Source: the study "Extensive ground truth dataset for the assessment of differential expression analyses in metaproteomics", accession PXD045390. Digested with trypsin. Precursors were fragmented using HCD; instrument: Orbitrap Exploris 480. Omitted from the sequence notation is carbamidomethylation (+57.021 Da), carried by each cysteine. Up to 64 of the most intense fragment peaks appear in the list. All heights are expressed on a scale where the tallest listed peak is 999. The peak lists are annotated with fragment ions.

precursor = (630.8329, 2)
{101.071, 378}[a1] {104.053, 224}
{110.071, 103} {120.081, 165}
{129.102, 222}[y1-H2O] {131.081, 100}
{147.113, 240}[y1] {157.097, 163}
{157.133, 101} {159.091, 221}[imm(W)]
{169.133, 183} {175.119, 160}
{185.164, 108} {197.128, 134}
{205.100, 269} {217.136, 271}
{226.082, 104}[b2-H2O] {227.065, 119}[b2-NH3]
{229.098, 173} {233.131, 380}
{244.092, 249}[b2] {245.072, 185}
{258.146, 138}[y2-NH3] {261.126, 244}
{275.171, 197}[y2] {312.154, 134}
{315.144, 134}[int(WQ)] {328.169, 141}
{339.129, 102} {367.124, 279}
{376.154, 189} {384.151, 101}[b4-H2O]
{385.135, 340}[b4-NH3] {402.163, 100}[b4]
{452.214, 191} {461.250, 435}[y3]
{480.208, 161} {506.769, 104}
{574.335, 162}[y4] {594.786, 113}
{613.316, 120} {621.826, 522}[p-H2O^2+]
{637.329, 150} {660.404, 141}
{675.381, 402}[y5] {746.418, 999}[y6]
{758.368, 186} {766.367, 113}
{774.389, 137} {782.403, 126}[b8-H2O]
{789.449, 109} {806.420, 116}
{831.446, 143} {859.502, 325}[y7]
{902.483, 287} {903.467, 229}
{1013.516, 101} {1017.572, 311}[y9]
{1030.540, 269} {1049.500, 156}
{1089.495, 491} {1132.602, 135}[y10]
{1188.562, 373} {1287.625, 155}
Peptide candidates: {"QDGTIATIWQK": "99%"}
Modified residues: none
Mass error: +0.2 ppm
Intensity explained: 44%
Measured neutral mass: 1259.651 Da
Further peaks fit a co-eluting peptide: M(ox)LDPMVVGEEHYEVAR (3+, m/z 630.96): y1 175.119, b2 261.126, b3 376.154, y5 637.329, y6 774.389, y9 1089.495, y10 1188.562, y11 1287.625